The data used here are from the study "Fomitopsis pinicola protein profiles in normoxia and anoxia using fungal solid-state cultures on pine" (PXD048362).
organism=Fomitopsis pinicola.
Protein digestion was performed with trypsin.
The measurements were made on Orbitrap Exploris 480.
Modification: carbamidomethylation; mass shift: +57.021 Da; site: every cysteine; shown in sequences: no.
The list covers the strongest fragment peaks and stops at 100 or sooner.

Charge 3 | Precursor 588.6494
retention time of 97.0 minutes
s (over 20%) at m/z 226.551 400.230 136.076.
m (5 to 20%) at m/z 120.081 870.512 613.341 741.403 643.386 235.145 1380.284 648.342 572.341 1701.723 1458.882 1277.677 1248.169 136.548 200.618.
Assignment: YVYLEELLQNVPGAR, uncertain, 60%
Precursor neutral mass: 1762.926 Da
Peak assignments:
imm(Y): 136.076
y4++: 200.618
a2: 235.145
y4: 400.230
y6: 613.341
y7: 741.403